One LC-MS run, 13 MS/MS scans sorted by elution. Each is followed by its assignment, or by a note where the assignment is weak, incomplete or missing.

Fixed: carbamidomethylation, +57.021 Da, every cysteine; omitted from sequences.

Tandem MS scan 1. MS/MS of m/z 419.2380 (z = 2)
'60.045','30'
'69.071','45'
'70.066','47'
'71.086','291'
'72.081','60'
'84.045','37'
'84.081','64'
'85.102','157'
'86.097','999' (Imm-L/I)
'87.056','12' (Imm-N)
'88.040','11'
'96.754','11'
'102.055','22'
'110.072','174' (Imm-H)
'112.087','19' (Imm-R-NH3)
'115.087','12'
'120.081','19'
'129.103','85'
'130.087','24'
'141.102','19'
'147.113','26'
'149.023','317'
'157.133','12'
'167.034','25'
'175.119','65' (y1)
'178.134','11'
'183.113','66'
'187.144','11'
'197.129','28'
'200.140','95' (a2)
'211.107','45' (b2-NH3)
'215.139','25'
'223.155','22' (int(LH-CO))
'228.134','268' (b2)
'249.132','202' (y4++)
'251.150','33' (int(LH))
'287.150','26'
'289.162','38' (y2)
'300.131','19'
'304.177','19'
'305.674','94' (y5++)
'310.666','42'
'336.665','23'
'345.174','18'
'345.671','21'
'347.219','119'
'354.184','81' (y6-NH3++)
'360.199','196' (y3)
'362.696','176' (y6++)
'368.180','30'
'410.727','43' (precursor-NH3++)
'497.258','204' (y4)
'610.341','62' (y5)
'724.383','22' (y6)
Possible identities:
#1 INLHANR 99%
Modifications: none; From protein: Glutathione transferase (TRIADDRAFT_59202, B3S555); Precursor neutral mass: 836.461 Da; Residues whose order the peaks leave open: none

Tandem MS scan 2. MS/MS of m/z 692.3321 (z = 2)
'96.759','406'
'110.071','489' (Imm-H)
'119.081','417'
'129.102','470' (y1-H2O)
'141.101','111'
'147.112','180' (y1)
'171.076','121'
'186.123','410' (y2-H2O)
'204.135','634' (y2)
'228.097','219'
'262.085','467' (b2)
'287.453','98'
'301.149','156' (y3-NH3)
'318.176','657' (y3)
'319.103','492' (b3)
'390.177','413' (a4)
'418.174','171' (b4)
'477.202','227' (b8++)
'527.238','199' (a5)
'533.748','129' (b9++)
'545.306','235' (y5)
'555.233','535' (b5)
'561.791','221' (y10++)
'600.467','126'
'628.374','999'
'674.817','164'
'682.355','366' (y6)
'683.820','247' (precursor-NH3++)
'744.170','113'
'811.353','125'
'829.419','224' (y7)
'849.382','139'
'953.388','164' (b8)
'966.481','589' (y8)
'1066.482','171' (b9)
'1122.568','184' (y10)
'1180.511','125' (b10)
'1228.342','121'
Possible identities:
#1 TCGVHFHNINGK 99%
Modifications: only the fixed ones; From protein: RRM domain-containing protein (TRIADDRAFT_54175, B3RRB5); Precursor neutral mass: 1382.650 Da; Residues whose order the peaks leave open: T1-C2

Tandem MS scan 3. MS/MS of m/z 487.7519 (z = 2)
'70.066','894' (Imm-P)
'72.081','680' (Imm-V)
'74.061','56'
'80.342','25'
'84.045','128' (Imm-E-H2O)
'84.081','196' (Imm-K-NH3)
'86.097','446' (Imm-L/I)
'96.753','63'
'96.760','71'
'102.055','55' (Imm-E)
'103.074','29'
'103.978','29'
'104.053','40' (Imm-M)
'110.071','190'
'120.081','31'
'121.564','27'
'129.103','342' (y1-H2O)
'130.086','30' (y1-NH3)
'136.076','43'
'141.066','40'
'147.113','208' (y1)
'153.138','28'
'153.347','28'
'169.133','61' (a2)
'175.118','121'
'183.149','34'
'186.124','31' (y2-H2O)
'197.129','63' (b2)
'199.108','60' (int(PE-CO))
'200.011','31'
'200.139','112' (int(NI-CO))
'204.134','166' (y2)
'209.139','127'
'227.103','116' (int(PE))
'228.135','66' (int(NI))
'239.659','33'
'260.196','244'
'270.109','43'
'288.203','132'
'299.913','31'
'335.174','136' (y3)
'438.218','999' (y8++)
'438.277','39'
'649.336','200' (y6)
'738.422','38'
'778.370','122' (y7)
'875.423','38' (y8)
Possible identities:
#1 VPESNIMGK 99%
Modifications: none; From protein: Short/branched chain specific acyl-CoA dehydrogenase, mitochondrial (TRIADDRAFT_58518, B3S2X4); Precursor neutral mass: 973.489 Da; Residues whose order the peaks leave open: S4-I6

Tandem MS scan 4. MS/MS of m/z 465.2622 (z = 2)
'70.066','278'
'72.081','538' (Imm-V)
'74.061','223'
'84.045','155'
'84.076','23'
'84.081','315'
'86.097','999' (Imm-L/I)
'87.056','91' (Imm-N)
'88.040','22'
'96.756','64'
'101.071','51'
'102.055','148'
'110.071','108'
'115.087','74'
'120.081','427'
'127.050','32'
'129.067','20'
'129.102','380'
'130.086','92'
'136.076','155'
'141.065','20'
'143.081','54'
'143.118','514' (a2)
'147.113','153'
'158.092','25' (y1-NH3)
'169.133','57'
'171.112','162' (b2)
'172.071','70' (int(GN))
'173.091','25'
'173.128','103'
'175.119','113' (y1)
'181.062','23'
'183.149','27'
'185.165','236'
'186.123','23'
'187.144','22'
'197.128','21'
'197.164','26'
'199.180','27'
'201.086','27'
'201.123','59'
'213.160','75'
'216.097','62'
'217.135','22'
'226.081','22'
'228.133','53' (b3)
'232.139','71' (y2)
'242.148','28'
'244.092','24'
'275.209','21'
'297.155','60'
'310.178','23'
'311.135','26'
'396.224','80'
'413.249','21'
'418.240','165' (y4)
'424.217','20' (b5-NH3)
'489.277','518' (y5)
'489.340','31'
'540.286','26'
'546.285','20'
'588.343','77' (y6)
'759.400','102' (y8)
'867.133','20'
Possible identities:
#1 GLGNVASVGR 99%
Modifications: none; From protein: Maestro heat-like repeat-containing protein family member 1 (TRIADDRAFT_52558, B3RJ38); Precursor neutral mass: 928.510 Da; Residues whose order the peaks leave open: G1-L2, S7-V8

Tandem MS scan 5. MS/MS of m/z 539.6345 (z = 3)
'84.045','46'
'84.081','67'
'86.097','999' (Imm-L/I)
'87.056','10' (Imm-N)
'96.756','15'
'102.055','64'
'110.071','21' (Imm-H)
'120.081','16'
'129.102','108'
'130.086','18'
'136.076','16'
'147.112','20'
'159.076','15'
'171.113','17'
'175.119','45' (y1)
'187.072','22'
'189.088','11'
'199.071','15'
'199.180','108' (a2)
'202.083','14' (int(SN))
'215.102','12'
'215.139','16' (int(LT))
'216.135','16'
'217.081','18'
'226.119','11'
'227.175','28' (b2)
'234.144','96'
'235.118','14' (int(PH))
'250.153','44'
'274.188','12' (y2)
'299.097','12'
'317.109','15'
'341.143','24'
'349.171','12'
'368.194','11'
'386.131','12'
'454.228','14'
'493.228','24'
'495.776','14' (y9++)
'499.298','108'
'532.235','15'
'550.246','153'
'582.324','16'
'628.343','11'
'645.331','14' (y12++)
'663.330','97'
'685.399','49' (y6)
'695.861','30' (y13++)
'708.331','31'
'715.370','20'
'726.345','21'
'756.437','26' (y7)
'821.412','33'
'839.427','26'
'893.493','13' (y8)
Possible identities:
#1 ILTANNPHAPSNIVR 99%
Modifications: none; From protein: Uncharacterized protein (TRIADDRAFT_22484, B3RRL1); Precursor neutral mass: 1615.882 Da; Residues whose order the peaks leave open: A4-N6, P10-I13
Likely interfering peptide: EGAKPGGELILGGSDSK, 3+, precursor 538.95. Ions: y1 147.112, b2 187.072, y2 234.144, y3 349.171, y5 493.228, y6 550.246, y7 663.330, b8 726.345, b9 839.427

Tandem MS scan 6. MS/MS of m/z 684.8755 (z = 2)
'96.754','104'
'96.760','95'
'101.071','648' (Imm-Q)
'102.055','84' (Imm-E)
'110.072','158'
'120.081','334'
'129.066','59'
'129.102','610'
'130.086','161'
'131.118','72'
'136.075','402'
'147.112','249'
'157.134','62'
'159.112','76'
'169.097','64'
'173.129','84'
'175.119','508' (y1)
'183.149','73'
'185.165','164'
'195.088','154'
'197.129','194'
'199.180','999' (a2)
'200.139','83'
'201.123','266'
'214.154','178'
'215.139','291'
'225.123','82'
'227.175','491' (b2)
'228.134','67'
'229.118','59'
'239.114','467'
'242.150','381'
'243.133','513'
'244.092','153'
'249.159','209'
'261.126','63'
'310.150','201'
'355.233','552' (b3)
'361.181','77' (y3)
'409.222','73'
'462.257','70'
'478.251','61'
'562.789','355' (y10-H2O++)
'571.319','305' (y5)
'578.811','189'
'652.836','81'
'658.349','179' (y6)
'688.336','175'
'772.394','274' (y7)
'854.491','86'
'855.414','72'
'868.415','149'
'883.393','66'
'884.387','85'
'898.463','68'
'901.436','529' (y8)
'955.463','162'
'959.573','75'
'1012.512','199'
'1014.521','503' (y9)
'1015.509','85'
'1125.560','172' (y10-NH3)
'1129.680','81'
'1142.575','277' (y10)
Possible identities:
#1 ILQLENSPLADR 99%
Modifications: none; From protein: OCIA domain-containing protein (TRIADDRAFT_51675, B3RKG8); Precursor neutral mass: 1367.736 Da; Residues whose order the peaks leave open: P8-L9, A10-D11

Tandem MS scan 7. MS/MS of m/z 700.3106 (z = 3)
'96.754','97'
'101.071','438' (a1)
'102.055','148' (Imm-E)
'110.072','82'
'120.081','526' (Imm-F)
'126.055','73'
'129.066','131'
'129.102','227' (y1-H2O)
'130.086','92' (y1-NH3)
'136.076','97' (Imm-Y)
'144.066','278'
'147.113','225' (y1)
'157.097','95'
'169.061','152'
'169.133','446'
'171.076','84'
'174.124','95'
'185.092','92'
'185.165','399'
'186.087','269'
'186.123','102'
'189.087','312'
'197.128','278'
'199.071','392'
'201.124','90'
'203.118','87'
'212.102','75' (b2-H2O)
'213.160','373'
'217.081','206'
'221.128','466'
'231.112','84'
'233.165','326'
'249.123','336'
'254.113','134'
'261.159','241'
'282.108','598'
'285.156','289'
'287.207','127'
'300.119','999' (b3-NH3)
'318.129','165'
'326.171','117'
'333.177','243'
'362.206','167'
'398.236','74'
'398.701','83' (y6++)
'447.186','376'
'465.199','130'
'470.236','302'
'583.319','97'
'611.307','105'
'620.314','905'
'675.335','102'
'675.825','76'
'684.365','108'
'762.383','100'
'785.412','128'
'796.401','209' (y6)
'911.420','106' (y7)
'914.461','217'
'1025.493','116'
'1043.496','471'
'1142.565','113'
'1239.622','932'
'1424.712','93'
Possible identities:
#1 QTSAEADEENLDPNQYFK 60%
Precursor neutral mass: 2097.910 Da
Likely interfering peptide: DTTFIVGQPVEETTLHGEK, 3+, precursor 701.02. Ions: b2 217.081, b3 318.129, y3 333.177, b4 465.199, y4 470.236, y5 583.319, y6 684.365, y7 785.412, y8 914.461, y9 1043.496, y10 1142.565, y11 1239.622

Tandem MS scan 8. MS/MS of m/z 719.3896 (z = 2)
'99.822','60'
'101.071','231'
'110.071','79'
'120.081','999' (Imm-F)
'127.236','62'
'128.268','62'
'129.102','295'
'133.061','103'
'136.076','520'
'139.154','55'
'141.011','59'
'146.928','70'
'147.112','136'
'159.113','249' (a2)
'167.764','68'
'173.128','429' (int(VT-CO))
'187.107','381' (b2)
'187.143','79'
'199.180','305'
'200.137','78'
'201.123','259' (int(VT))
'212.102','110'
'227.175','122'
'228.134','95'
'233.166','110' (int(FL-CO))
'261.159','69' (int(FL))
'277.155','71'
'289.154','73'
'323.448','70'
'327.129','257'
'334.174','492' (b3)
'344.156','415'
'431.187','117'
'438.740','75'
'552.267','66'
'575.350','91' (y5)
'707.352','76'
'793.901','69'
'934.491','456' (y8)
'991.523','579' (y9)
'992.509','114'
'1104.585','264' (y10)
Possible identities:
#1 SVFLGPDFVTISR 90%
Modifications: none; From protein: NFU1 iron-sulfur cluster scaffold homolog, mitochondrial (TRIADDRAFT_55734, B3RVQ2); Precursor neutral mass: 1436.765 Da; Residues whose order the peaks leave open: S1-V2, P6-F8, V9-R13

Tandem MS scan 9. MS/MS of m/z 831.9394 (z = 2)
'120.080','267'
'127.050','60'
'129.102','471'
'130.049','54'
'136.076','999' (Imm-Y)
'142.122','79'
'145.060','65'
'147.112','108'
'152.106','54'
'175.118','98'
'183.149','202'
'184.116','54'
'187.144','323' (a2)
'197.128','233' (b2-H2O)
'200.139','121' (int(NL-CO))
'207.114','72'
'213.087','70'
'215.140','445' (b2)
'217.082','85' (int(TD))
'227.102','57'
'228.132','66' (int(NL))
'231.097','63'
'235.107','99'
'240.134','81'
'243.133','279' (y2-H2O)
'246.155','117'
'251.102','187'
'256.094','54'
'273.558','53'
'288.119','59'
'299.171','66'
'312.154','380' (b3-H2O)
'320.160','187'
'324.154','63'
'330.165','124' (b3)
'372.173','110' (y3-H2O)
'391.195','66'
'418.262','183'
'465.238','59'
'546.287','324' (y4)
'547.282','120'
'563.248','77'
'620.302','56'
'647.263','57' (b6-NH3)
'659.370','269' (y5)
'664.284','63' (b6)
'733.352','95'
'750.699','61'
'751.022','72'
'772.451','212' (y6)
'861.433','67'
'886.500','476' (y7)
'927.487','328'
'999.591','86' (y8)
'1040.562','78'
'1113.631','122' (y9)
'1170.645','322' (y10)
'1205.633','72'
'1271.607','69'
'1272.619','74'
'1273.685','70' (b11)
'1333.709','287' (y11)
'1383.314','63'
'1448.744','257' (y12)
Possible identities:
#1 LTDYGNLNILREEL 99%
Modifications: none; From protein: Reticulocalbin-3 (TRIADDRAFT_37183, B3RNM3); Precursor neutral mass: 1661.864 Da; Residues whose order the peaks leave open: L1-T2, E12-L14

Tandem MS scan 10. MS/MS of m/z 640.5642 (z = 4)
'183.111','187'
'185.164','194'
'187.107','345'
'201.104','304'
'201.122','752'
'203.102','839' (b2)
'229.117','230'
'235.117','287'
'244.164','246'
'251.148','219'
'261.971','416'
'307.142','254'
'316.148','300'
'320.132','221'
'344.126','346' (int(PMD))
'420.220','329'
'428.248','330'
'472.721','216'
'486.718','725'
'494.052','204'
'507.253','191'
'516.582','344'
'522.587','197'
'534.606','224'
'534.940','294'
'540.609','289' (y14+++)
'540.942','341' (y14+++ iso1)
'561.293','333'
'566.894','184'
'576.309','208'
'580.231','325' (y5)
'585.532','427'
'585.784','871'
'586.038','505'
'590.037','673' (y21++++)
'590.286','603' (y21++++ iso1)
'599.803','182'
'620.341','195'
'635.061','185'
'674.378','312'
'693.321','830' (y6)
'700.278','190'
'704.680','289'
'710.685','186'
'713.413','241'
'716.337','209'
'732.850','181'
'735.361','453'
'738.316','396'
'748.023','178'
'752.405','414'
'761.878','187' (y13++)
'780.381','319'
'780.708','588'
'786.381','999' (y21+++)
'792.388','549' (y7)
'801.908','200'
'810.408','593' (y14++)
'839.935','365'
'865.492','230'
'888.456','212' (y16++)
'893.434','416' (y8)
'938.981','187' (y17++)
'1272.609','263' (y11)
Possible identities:
#1 TTPMDHTGVPHILEHTVLCGSEK 90%
Modifications: only the fixed ones; From protein: Presequence protease, mitochondrial (TRIADDRAFT_25744, B3RYN5); Precursor neutral mass: 2558.228 Da; Residues whose order the peaks leave open: P3-H6, G8-V9, H11-I12, L13-H15, C19-K23

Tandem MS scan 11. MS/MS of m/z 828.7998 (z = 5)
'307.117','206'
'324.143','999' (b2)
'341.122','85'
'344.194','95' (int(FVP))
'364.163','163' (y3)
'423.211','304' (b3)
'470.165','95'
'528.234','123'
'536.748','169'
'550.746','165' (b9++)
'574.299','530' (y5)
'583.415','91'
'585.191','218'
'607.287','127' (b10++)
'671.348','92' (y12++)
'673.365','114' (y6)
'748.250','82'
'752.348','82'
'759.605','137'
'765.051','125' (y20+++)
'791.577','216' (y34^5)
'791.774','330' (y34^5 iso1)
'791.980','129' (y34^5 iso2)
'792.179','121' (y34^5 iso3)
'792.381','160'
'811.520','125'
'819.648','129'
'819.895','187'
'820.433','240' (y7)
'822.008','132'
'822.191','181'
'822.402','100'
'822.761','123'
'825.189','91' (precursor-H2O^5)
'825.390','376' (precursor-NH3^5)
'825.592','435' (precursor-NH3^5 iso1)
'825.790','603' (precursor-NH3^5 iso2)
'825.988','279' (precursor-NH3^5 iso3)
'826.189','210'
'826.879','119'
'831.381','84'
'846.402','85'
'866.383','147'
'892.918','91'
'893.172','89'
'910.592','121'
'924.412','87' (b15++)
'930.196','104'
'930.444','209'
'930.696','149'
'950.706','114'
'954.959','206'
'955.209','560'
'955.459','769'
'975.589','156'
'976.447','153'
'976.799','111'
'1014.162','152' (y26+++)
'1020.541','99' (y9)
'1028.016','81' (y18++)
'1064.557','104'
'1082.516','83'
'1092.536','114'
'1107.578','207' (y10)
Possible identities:
#1 WHVEEANPHLVENYETHLQDKDNPHSSIFVPLCGK 90%
Modifications: only the fixed ones; From protein: thiopurine S-methyltransferase (TRIADDRAFT_58746, B3S3J5); Precursor neutral mass: 4138.963 Da; Residues whose order the peaks leave open: E4-H9, V11-E15, T16-H17, L18-N23, P24-H25, S27-I28, P31-L32, C33-K35

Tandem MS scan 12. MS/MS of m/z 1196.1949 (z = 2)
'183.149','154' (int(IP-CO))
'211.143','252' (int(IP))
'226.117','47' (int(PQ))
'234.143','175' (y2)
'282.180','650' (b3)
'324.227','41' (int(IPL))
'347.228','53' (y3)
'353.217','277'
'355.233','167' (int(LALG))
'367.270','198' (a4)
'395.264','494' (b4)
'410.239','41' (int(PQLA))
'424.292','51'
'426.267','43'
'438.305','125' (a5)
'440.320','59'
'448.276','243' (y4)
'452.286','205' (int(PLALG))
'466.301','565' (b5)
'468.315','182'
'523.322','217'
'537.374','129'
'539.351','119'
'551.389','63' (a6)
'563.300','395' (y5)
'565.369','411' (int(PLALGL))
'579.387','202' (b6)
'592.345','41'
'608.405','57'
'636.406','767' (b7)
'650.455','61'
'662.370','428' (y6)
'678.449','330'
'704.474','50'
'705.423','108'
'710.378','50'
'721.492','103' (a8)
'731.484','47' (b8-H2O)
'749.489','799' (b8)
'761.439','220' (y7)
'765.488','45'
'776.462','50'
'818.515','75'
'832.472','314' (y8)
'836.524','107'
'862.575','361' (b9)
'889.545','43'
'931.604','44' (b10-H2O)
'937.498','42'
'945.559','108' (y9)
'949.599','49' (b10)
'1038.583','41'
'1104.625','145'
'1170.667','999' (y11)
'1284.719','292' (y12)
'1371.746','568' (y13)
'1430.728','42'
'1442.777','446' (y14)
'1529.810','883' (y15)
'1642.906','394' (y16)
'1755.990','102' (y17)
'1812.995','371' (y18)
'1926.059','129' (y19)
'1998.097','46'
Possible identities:
#1 AIPLALGLLSASNPQLAVVDTLSK 99%
Modifications: none; From protein: 26S proteasome non-ATPase regulatory subunit 2 (TRIADDRAFT_36957, B3RL38); Precursor neutral mass: 2390.375 Da; Residues whose order the peaks leave open: A1-P3, P14-Q15, S23-K24

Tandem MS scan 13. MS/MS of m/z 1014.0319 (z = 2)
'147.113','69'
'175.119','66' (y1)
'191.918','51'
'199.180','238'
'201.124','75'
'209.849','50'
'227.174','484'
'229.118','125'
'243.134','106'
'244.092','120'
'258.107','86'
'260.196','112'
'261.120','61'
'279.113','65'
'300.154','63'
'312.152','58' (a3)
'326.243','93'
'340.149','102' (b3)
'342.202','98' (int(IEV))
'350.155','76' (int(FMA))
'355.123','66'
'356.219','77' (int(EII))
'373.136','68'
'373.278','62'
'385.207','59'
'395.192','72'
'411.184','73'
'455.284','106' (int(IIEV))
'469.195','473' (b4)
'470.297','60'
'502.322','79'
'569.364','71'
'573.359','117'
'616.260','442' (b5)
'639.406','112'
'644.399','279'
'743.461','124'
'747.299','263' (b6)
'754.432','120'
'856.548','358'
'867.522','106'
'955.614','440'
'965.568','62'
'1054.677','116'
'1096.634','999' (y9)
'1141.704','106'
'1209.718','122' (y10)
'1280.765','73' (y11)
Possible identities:
#1 (-17.03)-QDLEFMAIPEIIEVLQR 90%
Modifications: cyclisation to pyroglutamate on the N-terminus; From protein: E3 UFM1-protein ligase 1 homolog (TRIADDRAFT_25797, B3RYG4); Precursor neutral mass: 2026.049 Da; Residues whose order the peaks leave open: Q1-L3, P9-Q16

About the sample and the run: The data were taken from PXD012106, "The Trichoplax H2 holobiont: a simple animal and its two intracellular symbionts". The sample was prepared from Trichoplax sp. H2. Sample conditions: material: whole animals. Protein digestion was performed with trypsin. Acquired on Q Exactive with HCD.